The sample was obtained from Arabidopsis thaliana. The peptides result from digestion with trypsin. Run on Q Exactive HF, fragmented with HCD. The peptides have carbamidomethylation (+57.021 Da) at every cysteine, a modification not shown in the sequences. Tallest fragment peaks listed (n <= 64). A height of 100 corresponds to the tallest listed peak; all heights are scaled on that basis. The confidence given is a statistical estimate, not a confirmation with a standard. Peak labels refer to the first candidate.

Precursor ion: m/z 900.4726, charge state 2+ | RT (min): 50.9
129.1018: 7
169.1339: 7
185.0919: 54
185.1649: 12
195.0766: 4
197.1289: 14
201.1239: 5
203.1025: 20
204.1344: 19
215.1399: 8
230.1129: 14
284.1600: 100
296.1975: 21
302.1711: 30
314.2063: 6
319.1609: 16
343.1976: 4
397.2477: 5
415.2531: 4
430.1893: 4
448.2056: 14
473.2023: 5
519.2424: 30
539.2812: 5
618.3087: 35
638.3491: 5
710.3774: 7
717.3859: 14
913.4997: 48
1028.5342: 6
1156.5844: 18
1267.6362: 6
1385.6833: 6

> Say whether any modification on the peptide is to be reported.
Modifications to report: none.

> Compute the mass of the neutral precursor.
1798.931 Da; that is (m/z − 1.00728) times 2.

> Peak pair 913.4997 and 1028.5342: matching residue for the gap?
Taking the difference yields 115.0345, in agreement with aspartate (D), residue mass 115.0269.

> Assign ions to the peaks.
m/z 284.1600: b3-H2O+
m/z 185.0919: b2-H2O+
m/z 913.4997: y9+
m/z 618.3087: y6+
m/z 302.1711: b3+
m/z 519.2424: y5+
m/z 296.1975: int. PVV
m/z 203.1025: b2+
m/z 204.1344: y2+
m/z 1156.5844: y12+
m/z 319.1609: y3+
m/z 197.1289: int. PV
m/z 230.1129: int. TQ
m/z 448.2056: y4+
m/z 215.1399: int. IT
m/z 129.1018: y1-H2O+
m/z 169.1339: int. PV-CO
m/z 314.2063: int. TVI
m/z 1028.5342: y10+
m/z 1385.6833: y14+
m/z 397.2477: b4-H2O+
m/z 201.1239: int. TV
m/z 415.2531: b4+
m/z 430.1893: y4-H2O+
m/z 343.1976: int. ITQ

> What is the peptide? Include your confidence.
* TTVITQGADPVVVAEDGK: 99%